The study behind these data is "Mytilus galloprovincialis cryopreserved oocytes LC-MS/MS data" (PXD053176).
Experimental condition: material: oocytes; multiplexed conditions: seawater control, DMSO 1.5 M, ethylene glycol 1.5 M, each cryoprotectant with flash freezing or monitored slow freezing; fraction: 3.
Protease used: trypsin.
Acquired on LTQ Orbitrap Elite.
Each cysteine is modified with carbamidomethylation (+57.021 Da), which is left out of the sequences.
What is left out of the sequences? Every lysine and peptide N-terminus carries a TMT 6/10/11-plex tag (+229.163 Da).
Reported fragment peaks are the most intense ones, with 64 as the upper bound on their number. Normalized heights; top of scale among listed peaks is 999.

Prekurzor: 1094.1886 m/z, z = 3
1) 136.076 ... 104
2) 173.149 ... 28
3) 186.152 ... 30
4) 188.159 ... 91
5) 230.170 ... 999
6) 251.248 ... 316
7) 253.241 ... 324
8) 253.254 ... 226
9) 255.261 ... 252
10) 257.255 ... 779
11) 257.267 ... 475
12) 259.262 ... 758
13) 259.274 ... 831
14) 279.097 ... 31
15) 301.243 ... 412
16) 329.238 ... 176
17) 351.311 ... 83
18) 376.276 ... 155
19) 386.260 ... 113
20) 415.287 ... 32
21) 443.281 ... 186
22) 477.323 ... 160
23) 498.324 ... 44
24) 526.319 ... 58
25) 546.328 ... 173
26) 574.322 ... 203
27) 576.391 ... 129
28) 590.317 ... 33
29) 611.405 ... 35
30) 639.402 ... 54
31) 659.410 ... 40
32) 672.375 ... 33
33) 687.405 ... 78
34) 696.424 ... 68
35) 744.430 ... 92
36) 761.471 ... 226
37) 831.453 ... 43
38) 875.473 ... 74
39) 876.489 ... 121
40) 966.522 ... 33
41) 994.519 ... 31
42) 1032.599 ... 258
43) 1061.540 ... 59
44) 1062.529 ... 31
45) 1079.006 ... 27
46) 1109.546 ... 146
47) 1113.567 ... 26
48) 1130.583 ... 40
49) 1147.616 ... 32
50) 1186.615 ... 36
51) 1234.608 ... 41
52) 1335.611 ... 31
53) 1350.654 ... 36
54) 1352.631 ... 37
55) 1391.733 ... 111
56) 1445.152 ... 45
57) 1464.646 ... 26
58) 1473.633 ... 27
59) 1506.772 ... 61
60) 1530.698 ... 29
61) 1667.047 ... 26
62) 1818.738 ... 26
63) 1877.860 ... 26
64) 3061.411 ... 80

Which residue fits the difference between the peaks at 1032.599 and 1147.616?
A difference of 115.017 is observed; it matches aspartate (D), residue mass 115.027.

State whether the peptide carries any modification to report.
Yes; oxidation on M16.

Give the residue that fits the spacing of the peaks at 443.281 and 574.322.
Difference 131.041, in line with methionine (M) (residue mass 131.040).

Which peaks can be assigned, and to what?
- imm(Y), 136.076
- cleaved tag, 230.170
- a1, 301.243
- b1, 329.238
- y1, 376.276
- b2, 386.260
- a3, 415.287
- b3, 443.281
- y2, 477.323
- a4, 546.328
- b4, 574.322
- y3, 576.391
- a5, 659.410
- b5, 687.405
- b6, 744.430
- y5, 761.471
- b7, 831.453
- a8, 966.522
- b8, 994.519
- y7, 1032.599
- b9, 1109.546
- y8, 1147.616
- b11-NH3, 1335.611
- b11, 1352.631

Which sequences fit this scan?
{"VGGMLGSYDNEQYDDM(ox)IDRDGQVTK": 0.99}

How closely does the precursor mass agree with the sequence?
That is an error of +0.3 ppm, since the calculated m/z is 1094.1883.

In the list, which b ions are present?
b1, b2, b3, b4, b5, b6, b7, b8, b9 and b11.

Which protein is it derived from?
VWFD domain-containing protein (MGAL_10B075027, A0A8B6DL53), residues 1167 to 1191.